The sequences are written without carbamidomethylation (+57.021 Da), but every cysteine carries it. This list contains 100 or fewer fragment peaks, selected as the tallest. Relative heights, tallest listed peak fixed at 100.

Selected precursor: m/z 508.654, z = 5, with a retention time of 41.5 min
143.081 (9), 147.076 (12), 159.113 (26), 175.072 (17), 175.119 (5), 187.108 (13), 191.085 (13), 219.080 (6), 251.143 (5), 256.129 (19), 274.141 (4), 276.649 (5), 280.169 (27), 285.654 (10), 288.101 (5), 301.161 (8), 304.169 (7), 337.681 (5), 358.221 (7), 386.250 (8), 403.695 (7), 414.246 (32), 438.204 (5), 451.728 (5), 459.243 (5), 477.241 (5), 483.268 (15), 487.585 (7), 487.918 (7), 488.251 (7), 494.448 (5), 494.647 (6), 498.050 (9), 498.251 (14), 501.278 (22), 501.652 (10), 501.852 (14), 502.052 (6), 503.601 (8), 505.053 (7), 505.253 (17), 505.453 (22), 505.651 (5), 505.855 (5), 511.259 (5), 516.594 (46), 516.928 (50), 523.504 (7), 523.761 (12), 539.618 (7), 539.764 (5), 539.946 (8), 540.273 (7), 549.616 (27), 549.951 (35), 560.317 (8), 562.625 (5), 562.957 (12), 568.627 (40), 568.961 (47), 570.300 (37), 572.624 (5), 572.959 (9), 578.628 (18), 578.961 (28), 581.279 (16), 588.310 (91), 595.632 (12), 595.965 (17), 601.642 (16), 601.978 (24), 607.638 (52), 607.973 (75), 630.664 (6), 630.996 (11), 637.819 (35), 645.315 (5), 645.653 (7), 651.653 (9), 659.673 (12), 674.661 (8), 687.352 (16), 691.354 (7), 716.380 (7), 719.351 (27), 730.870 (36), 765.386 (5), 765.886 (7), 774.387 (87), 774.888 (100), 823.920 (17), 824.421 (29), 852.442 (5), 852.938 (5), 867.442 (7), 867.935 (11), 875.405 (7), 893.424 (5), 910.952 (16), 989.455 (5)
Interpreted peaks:
- 175.119: y1
- 280.169: y4++
- 337.681: y5++
- 459.243: y7++
- 523.761: y8++
- 581.279: y9++
- 637.819: y10++
- 687.352: y11++
- 730.870: y12++
- 487.585: y12+++
- 774.387: y13++
- 516.594: y13+++
- 823.920: y14++
- 549.616: y14+++
- 867.442: y15++
- 578.628: y15+++
- 910.952: y16++
- 607.638: y16+++
- 301.161: b3
- 414.246: b4
- 501.278: b5
- 251.143: b5++
- 588.310: b6
- 719.351: b7
- 403.695: b8++
- 765.386: y13-H2O++
- 483.268: b5-H2O
- 570.300: b6-H2O
- 285.654: b6-H2O++
- 875.405: b9-H2O
- 438.204: b9-H2O++
- 386.250: a4
- 560.317: a6
- 691.354: a7
- 505.053: p-H2O^5
- 505.253: p-NH3^5
- 147.076: SS-CO internal
- 159.113: SV-CO internal
- 175.072: SS internal
- 187.108: SV internal
- 191.085: SM-CO internal
- 219.080: SM internal
- 256.129: SSV-H2O internal
- 274.141: SSV internal
- 487.918: y12+++ iso1
- 488.251: y12+++ iso2
- 505.453: p-NH3^5 iso1
- 505.651: p-NH3^5 iso2
- 505.855: p-NH3^5 iso3
- 516.928: y13+++ iso1
- 549.951: y14+++ iso1
- 578.961: y15+++ iso1
- 607.973: y16+++ iso1
- 765.886: y13-H2O++ iso1
- 774.888: y13++ iso1
- 824.421: y14++ iso1
Interpretation: RGSISSMSSVSSVLDEKDDDRIR, probability 99%
Molecular formula: C101H175N33O41S
Cleavages seen: 17 of 22
Source protein: Rabenosyn-5 (RBSN, Q9H1K0)
Position in protein: 228-250
Species: Homo sapiens
Neutral mass: 2538.234 Da
Order taken from the database: R1-S3, K17-D18, D20-I22

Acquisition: Species sampled: Homo sapiens. The peptides come from proteins digested with trypsin. Fragmentation | HCD.